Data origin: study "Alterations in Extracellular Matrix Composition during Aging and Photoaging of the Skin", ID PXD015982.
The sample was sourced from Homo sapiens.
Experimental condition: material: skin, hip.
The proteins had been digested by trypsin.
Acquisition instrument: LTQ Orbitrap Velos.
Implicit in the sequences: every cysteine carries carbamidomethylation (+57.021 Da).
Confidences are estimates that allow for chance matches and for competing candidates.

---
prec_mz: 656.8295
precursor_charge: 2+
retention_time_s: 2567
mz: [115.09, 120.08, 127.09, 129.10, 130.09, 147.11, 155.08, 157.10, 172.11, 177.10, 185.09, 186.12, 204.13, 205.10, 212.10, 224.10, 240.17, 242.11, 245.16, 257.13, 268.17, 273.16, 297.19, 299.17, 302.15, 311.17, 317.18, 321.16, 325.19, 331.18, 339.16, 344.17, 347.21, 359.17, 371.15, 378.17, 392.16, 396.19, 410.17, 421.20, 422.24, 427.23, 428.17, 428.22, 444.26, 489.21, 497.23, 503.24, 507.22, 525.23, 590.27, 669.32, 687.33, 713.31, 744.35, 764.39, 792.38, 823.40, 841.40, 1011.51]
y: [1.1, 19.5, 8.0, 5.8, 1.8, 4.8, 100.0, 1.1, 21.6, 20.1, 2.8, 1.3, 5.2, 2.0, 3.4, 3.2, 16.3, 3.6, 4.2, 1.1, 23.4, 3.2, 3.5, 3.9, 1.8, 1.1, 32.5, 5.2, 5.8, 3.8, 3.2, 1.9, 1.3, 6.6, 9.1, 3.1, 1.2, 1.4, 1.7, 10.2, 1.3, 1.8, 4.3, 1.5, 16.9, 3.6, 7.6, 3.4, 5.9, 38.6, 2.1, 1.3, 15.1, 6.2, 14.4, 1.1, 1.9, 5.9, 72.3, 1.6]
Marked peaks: 120.08 is imm. F | 127.09 is internal-PG-CO | 129.10 is y1-H2O | 130.09 is y1-NH3 | 147.11 is y1 | 155.08 is internal-PG | 157.10 is internal-PS-CO | 177.10 is a2 | 185.09 is internal-PS | 186.12 is y2-H2O | 204.13 is y2 | 205.10 is b2 | 224.10 is internal-GPS-H2O | 242.11 is internal-GPS | 268.17 is internal-PGL | 299.17 is y3-H2O | 302.15 is b3 | 317.18 is y3 | 325.19 is internal-GLPG | 331.18 is a4 | 339.16 is internal-PGPS | 344.17 is y7^2 | 359.17 is b4 | 371.15 is internal-PSGE | 396.19 is internal-PGPSG | 421.20 is y9^2 | 503.24 is y5 | 525.23 is internal-PGPSGE | 590.27 is y6 | 669.32 is y7-H2O | 687.33 is y7 | 744.35 is y8 | 841.40 is y9 | 1011.51 is y11
Match: GFPGLPGPSGEP[+15.9949]GK
Assignment confidence: 90%
Modified residues: oxidation on P12
Monoisotopic mass: 1311.6459 Da
Mass error: -1.1 ppm
Backbone bonds with an ion: 11 of 13
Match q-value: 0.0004
Observed mass: 1311.644 Da
Stretches of unproven order: G1-F2, G10-E11